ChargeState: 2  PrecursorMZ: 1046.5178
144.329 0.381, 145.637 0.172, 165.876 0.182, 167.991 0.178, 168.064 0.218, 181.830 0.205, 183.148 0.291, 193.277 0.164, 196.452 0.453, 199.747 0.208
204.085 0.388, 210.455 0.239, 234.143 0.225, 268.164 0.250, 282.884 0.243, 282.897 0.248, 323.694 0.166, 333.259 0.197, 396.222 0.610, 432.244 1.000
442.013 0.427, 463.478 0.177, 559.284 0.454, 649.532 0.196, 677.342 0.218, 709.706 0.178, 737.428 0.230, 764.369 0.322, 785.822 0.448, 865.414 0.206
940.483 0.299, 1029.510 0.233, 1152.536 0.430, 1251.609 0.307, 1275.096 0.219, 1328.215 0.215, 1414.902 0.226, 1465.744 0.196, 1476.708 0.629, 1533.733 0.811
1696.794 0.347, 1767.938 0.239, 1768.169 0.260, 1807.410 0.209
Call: PLGQYGPAGVADTTSGSTPTSK
Confidence: almost certain, 99%
Not ruled out: none close
Theoretical neutral mass: 2091.0120 Da; Explained intensity: 47%; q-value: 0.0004; From protein: Elongation factor 1-beta (EEF1B2, A0A671YXD7); Neutral mass: 2091.021 Da
Ions assigned:
- 183.15: a_2+
- 234.14: y_2+
- 268.16: b_3+
- 396.22: b_4+
- 432.24: y_4+
- 559.28: b_5+
- 677.34: y_7+
- 764.37: y_8+
- 865.41: y_9+
- 940.48: b_10+
- 1152.54: y_12+
- 1251.61: y_13+
- 1476.71: y_16+
- 1533.73: y_17+
- 1696.79: y_18+

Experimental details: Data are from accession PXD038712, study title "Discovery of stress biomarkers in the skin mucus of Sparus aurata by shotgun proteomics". The sample was obtained from Sparus aurata. Sample conditions: material: skin mucus; treatment: repeated net-handling. The peptides result from digestion with trypsin. Spectra from Q Exactive.